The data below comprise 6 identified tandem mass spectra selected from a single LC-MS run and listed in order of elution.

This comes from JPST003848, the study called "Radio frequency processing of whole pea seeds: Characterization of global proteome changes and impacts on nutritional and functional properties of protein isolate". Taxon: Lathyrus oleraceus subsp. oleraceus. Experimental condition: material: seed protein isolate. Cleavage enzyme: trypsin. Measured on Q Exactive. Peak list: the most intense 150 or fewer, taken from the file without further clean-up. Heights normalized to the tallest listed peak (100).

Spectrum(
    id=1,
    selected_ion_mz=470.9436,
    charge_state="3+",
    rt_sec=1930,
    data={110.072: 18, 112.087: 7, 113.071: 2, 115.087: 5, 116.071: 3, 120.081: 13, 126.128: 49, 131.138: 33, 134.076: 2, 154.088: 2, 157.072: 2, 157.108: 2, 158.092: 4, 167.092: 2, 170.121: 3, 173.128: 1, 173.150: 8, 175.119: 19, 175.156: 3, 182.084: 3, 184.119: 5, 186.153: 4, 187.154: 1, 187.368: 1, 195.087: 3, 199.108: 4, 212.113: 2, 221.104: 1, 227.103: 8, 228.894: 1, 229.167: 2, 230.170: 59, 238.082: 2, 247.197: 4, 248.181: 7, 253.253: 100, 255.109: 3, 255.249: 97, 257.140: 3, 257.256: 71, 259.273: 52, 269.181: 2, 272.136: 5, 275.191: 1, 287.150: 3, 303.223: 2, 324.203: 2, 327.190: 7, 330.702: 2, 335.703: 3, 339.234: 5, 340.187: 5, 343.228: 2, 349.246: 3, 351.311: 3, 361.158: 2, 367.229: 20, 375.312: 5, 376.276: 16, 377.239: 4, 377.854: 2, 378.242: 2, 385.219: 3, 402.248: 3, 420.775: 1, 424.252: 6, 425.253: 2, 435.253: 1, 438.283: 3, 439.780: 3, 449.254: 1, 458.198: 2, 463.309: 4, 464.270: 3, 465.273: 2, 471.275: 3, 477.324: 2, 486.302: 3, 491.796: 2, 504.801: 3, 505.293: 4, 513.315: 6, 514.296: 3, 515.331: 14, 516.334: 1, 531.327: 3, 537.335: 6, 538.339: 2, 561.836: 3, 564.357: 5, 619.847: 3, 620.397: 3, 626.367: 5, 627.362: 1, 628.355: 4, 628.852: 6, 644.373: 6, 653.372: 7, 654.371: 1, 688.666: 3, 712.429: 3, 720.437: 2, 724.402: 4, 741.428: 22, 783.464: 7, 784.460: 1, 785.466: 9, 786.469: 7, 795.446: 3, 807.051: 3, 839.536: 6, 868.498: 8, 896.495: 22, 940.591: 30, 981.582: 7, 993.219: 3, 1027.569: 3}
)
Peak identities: imm(H) 110.07 | imm(R-NH3) 112.09 | imm(F) 120.08 | reporter ion 126.13 | reporter ion 131.14 | y1-H2O+ 157.11 | y1-NH3+ 158.09 | y1+ 175.12 | b1++ 184.12 | tag ion 230.17 | y2-NH3+ 272.14 | b3-NH3++ 327.19 | b3++ 335.70 | a1+ 339.23 | internal PEL 340.19 | b1+ 367.23 | y3-NH3+ 385.22 | y3+ 402.25 | a2+ 486.30 | b6++ 505.29 | b2+ 514.30 | y4+ 515.33 | y4+ iso1 516.33 | b7++ 561.84 | y5-H2O+ 626.37 | y5+ 644.37 | b3-NH3+ 653.37 | b3-NH3+ iso1 654.37 | y6-NH3+ 724.40 | y6+ 741.43 | a5+ 868.50 | b5+ 896.50 | y8-NH3+ 1027.57
First choice: (tmt)-HFRPELLNR [high, 99%]
Modified residues: a TMT 6/10/11-plex tag on the N-terminus | Precursor mass error: -0.3 ppm | Share of listed intensity explained: 37% | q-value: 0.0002 | Observed mass: 1409.809 Da

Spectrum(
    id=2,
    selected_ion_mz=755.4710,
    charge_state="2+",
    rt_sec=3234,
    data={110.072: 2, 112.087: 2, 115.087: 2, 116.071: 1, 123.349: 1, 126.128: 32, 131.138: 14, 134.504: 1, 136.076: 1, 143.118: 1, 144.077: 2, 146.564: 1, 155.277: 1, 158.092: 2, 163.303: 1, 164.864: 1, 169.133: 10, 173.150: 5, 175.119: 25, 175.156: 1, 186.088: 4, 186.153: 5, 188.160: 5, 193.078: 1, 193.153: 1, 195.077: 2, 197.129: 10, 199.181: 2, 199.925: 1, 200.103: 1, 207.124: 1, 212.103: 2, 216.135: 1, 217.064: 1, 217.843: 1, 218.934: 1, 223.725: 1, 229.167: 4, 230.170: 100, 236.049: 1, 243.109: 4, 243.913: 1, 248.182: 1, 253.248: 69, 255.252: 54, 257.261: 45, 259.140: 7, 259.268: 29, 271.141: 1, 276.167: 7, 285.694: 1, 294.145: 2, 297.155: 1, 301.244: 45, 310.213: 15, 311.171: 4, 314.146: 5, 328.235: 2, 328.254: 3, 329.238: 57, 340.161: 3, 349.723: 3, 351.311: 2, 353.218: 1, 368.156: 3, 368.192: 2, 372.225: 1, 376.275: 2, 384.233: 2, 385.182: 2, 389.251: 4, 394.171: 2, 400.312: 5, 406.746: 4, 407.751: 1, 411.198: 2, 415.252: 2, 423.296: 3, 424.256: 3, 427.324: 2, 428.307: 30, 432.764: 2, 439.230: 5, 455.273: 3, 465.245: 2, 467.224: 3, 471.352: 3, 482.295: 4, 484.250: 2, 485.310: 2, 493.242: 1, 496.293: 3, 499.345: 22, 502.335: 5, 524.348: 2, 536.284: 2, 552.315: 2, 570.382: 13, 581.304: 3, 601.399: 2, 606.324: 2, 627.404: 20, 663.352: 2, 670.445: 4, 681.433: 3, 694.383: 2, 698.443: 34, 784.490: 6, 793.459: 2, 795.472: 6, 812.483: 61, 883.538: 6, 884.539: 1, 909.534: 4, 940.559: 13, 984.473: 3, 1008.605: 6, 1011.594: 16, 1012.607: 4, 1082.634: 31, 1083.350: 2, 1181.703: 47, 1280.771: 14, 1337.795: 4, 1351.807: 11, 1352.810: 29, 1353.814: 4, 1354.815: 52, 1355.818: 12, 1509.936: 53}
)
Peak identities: imm(R-NH3) 112.09 | reporter ion 126.13 | reporter ion 131.14 | y1-NH3+ 158.09 | internal PV-CO 169.13 | y1+ 175.12 | internal AN 186.09 | internal PV 197.13 | internal AAG 200.10 | internal NP 212.10 | tag ion 230.17 | internal GAN 243.11 | y2-NH3+ 259.14 | internal AAGA 271.14 | y2+ 276.17 | a1+ 301.24 | internal PVL 310.21 | internal NPV 311.17 | internal AGAN 314.15 | b1+ 329.24 | internal GANP 340.16 | y3-NH3+ 372.23 | y3+ 389.25 | a2+ 400.31 | internal PVLI 423.30 | internal NPVL 424.26 | b2+ 428.31 | a3+ 471.35 | y4-NH3+ 485.31 | b3+ 499.35 | y4+ 502.34 | internal PVLIT 524.35 | b4+ 570.38 | y5+ 601.40 | b5+ 627.40 | a6+ 670.45 | y6-NH3+ 681.43 | b6+ 698.44 | a7+ 784.49 | y7-NH3+ 795.47 | b7+ 812.48 | y8+ 883.54 | y8+ iso1 884.54 | b8+ 909.53 | y9+ 940.56 | b9+ 1008.61 | y10+ 1011.59 | y11+ 1082.63 | y12+ 1181.70 | prec+ 1509.94
First choice: (tmt)-VVAAGANPVLITR [high, 99%]
Modified residues: a TMT 6/10/11-plex tag on the N-terminus | Precursor mass error: +2.2 ppm | Share of listed intensity explained: 62% | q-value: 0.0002 | Observed mass: 1508.927 Da

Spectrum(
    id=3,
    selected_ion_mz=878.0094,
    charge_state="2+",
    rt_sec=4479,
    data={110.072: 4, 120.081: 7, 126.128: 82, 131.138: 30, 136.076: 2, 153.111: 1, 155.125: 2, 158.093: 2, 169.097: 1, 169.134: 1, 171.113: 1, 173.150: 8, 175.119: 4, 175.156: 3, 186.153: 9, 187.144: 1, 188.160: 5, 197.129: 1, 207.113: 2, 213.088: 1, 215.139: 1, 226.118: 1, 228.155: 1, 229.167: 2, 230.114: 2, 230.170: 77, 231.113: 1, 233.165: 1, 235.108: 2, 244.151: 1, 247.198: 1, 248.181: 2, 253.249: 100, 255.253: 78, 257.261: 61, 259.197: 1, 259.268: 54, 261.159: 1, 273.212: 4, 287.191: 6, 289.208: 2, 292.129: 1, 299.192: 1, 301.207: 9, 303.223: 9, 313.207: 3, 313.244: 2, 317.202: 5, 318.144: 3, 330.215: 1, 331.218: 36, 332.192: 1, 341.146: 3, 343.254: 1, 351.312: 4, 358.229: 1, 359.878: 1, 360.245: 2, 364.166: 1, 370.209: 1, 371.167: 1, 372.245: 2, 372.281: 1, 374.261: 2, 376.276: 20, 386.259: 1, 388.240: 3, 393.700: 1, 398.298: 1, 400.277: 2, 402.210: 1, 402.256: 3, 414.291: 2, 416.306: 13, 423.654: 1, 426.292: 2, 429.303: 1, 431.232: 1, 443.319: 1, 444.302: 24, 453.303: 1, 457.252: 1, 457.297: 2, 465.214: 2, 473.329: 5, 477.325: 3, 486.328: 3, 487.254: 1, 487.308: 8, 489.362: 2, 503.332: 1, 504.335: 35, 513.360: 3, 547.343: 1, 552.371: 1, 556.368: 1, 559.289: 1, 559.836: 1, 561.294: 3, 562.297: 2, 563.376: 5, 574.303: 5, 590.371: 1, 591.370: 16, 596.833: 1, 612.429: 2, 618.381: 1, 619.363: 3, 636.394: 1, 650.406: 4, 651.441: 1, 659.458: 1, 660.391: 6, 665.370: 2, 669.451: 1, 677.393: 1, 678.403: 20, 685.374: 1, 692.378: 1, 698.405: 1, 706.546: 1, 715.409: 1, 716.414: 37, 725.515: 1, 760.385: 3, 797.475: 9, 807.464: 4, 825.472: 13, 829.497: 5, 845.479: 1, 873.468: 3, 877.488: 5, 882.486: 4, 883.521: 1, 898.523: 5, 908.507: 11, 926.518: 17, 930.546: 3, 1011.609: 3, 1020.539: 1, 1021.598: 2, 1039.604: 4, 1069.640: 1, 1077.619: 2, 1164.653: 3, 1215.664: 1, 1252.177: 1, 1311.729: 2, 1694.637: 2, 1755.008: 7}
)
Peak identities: imm(F) 120.08 | reporter ion 126.13 | reporter ion 131.14 | tag ion 230.17 | a1+ 303.22 | b1+ 331.22 | internal PDQ 341.15 | y1+ 376.28 | a2+ 416.31 | b2-H2O+ 426.29 | b2+ 444.30 | y2-H2O+ 486.33 | y2-NH3+ 487.31 | y2+ 504.34 | a3+ 563.38 | b3+ 591.37 | y3+ 619.36 | a4+ 650.41 | b4-H2O+ 660.39 | b4+ 678.40 | y4-H2O+ 698.41 | y4+ 716.41 | a5+ 797.48 | b5-H2O+ 807.46 | b5+ 825.47 | y5+ 829.50 | a6+ 898.52 | b6-H2O+ 908.51 | b6+ 926.52 | y6+ 930.55 | a7+ 1011.61 | b7-H2O+ 1021.60 | b7+ 1039.60 | y7+ 1077.62 | y8+ 1164.65 | prec+ 1755.01
First choice: (tmt)-TIFSFTLPDQK(tmt) [high, 99%]
Modified residues: a TMT 6/10/11-plex tag on the N-terminus and a TMT 6/10/11-plex tag on K11 | Precursor mass error: +1.3 ppm | Share of listed intensity explained: 51% | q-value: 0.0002 | Observed mass: 1754.004 Da

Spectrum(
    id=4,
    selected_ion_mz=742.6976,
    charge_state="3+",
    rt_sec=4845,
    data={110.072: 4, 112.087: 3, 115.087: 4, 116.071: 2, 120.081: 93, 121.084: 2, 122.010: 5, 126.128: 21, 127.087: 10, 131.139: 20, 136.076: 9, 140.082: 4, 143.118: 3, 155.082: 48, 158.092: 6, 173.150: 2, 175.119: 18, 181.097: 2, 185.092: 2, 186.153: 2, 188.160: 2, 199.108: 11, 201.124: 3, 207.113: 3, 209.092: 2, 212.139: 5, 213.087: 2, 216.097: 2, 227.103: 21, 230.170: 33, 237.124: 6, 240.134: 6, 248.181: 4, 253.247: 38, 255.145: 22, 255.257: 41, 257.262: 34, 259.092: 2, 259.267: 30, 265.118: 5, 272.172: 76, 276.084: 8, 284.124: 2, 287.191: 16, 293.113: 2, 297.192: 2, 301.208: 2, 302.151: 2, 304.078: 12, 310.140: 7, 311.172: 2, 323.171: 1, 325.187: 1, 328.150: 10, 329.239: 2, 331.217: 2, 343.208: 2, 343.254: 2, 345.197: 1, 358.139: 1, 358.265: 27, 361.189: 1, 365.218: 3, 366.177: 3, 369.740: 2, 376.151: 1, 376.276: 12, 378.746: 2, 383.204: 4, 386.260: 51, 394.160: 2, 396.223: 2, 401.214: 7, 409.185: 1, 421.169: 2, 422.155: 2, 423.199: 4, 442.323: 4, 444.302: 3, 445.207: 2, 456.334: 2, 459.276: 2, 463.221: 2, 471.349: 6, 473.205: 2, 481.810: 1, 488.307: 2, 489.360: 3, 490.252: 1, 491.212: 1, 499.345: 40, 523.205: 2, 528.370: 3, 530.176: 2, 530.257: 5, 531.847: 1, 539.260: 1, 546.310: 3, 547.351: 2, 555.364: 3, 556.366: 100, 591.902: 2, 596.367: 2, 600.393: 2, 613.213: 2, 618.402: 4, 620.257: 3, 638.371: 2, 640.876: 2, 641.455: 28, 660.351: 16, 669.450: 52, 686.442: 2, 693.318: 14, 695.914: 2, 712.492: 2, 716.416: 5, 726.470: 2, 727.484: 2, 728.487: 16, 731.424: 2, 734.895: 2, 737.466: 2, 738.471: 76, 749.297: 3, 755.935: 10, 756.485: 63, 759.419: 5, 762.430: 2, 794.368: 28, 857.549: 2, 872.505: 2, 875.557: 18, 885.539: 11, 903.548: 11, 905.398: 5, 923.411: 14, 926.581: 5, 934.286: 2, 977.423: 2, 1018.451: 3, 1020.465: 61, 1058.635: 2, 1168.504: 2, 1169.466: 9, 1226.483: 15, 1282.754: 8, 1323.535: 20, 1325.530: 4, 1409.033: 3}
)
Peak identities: imm(R-NH3) 112.09 | imm(F) 120.08 | imm(F) iso1 121.08 | reporter ion 126.13 | internal PG-CO 127.09 | reporter ion 131.14 | imm(Y) 136.08 | internal PG 155.08 | y1-NH3+ 158.09 | y1+ 175.12 | internal PE-CO 199.11 | internal LS 201.12 | internal PE-H2O 209.09 | internal PE 227.10 | tag ion 230.17 | internal TY-CO 237.12 | y2-NH3+ 255.15 | internal EE 259.09 | internal TY 265.12 | y2+ 272.17 | b1+ 287.19 | internal YE 293.11 | internal FPG 302.15 | internal PGC[+45.9877] 304.08 | internal PET-H2O 310.14 | internal PET 328.15 | a2+ 358.27 | internal ETY-H2O 376.15 | y3-H2O+ 383.20 | b2+ 386.26 | internal ETY 394.16 | y3+ 401.21 | internal YEE 422.16 | a3+ 471.35 | internal PETY 491.21 | b3+ 499.35 | internal ETYE 523.21 | a4+ 528.37 | internal PGC[+45.9877]PE 530.18 | y4+ 530.26 | b4+ 556.37 | internal PETYE 620.26 | a5+ 641.46 | b5+ 669.45 | y5+ 693.32 | a6+ 728.49 | b6-H2O+ 738.47 | internal PETYEE 749.30 | b6+ 756.49 | y6+ 794.37 | a7+ 875.56 | b7-H2O+ 885.54 | b7+ 903.55 | y7-H2O+ 905.40 | y7+ 923.41 | y8+ 1020.47 | y9+ 1169.47 | y10+ 1226.48 | y11+ 1323.54
First choice: [+229.1629]-GVLGLSFPGC[+45.9877]PETYEEPR [fairly high, 90%]
Observed mass: 2225.071 Da

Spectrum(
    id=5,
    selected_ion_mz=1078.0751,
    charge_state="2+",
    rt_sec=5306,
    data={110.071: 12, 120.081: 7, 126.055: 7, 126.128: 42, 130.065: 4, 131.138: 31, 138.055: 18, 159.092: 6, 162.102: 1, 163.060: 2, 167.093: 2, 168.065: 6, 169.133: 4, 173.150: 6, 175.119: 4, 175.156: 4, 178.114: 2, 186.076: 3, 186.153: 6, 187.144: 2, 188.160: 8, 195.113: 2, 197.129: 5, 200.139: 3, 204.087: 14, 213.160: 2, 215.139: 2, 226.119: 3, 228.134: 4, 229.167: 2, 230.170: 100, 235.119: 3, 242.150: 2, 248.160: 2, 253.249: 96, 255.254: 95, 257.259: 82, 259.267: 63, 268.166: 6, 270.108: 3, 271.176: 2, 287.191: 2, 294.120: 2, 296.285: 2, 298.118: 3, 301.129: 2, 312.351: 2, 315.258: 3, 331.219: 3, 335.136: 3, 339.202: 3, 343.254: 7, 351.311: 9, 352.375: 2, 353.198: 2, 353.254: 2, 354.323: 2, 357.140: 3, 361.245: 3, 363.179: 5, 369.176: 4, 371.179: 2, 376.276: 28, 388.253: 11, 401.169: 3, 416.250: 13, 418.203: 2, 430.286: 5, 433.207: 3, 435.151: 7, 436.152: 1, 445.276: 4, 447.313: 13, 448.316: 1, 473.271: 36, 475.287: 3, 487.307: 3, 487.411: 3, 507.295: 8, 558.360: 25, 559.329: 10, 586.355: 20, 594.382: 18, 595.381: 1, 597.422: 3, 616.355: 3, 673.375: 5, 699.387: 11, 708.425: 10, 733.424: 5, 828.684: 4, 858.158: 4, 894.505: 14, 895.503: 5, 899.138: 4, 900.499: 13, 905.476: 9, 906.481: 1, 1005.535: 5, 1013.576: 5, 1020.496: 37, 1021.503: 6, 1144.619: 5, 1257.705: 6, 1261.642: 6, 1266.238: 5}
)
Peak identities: imm(F) 120.08 | reporter ion 126.13 | reporter ion 131.14 | imm(W) 159.09 | tag ion 230.17 | y1+ 376.28 | a1+ 388.25 | internal GDDI 401.17 | b1+ 416.25 | y2-NH3+ 430.29 | internal IFGD 433.21 | internal FGDD 435.15 | internal FGDD iso1 436.15 | a2+ 445.28 | y2+ 447.31 | y2+ iso1 448.32 | b2+ 473.27 | a3+ 558.36 | b3+ 586.36 | y3+ 594.38 | y3+ iso1 595.38 | y4+ 708.43 | b4+ 733.42 | y5+ 894.51 | y5+ iso1 895.50 | b6+ 905.48 | b6+ iso1 906.48 | y6-NH3+ 1005.54 | b7+ 1020.50 | b7+ iso1 1021.50 | b9+ 1261.64
First choice: (tmt)-WGIFGDDIQWNFAK(tmt) [high, 99%]
Modified residues: a TMT 6/10/11-plex tag on the N-terminus and a TMT 6/10/11-plex tag on K14 | Precursor mass error: +2.4 ppm | Share of listed intensity explained: 42% | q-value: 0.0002 | Observed mass: 2154.136 Da

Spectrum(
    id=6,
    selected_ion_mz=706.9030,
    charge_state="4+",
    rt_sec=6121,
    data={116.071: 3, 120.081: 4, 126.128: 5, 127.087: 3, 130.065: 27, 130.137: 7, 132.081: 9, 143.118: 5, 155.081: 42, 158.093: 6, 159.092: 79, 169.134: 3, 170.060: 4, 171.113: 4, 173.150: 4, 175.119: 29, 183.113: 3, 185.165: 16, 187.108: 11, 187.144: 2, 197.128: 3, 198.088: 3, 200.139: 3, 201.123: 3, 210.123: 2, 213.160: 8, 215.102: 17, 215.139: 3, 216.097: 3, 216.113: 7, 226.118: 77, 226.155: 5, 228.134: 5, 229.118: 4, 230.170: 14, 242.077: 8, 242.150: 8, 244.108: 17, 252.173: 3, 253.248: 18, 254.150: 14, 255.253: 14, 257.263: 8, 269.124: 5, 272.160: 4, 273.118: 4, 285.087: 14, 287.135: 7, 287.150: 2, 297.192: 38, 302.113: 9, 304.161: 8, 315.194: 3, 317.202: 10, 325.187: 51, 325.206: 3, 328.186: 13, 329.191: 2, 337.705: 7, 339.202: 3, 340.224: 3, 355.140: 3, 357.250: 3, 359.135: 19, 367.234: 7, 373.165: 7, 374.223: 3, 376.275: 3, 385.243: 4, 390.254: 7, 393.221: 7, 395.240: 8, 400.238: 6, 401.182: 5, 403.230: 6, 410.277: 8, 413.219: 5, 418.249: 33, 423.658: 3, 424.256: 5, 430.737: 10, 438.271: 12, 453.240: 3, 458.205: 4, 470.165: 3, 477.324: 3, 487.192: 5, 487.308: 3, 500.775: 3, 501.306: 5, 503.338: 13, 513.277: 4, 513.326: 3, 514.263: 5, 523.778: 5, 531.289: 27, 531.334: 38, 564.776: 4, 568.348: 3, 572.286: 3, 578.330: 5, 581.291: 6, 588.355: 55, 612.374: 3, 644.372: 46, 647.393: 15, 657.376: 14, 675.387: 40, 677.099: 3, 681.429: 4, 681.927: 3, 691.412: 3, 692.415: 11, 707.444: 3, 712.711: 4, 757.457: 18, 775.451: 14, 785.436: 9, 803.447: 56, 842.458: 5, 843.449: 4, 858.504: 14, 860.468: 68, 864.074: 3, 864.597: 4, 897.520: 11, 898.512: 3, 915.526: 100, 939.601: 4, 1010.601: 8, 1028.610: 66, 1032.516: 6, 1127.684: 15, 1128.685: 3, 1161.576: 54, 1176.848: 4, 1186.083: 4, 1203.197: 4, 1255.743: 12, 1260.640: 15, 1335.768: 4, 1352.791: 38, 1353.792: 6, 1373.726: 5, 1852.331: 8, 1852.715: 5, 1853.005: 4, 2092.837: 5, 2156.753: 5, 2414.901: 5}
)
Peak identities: reporter ion 126.13 | internal PG-CO 127.09 | reporter ion 130.14 | internal LG-CO 143.12 | internal PG 155.08 | y1-NH3+ 158.09 | imm(W) 159.09 | internal VP-CO 169.13 | internal LG 171.11 | y1+ 175.12 | internal VI-CO 185.17 | internal DV-CO 187.11 | internal TL-CO 187.14 | internal VP 197.13 | internal SQ-H2O 198.09 | internal QV-CO 200.14 | internal VE-CO 201.12 | internal VI 213.16 | internal DV 215.10 | internal TL 215.14 | internal SQ 216.10 | internal GW-CO 216.11 | internal PGA 226.12 | internal QV 228.13 | internal VE 229.12 | tag ion 230.17 | internal LQ 242.15 | internal GW 244.11 | internal VPG 254.15 | internal TLG 272.16 | internal GSQ 273.12 | y2-NH3+ 287.14 | internal WD 302.11 | y2+ 304.16 | b1+ 317.20 | internal VPGA 325.19 | internal DVI 328.19 | internal DVI iso1 329.19 | internal GWD 359.14 | internal IVPG 367.23 | internal LGTL 385.24 | a2+ 390.25 | b2-H2O+ 400.24 | internal WDV 401.18 | y3+ 403.23 | b2+ 418.25 | internal PGAVL 438.27 | internal GWDV 458.21 | internal QGWD 487.19 | a3+ 503.34 | y4-H2O+ 513.28 | b3-H2O+ 513.33 | y4-NH3+ 514.26 | y4+ 531.29 | b3+ 531.33 | b4+ 588.36 | y5+ 644.37 | a5+ 647.39 | b5-H2O+ 657.38 | b5+ 675.39 | y6+ 757.46 | a6+ 775.45 | b6-H2O+ 785.44 | b6+ 803.45 | b7-H2O+ 842.46 | b7-NH3+ 843.45 | y7+ 858.50 | b7+ 860.47 | y8-H2O+ 897.52 | y8+ 915.53 | y9-H2O+ 1010.60 | y9+ 1028.61 | y10+ 1127.68 | y10+ iso1 1128.69 | b9+ 1161.58 | y12+ 1255.74 | b10+ 1260.64 | y13-NH3+ 1335.77 | y13+ 1352.79 | y13+ iso1 1353.79 | b11+ 1373.73
First choice: (tmt)-STLGSQGWDVIVPGAVLGTLLQVER [high, 99%]
Modified residues: a TMT 6/10/11-plex tag on the N-terminus | Precursor mass error: +4.7 ppm | Share of listed intensity explained: 78% | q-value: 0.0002 | Observed mass: 2823.583 Da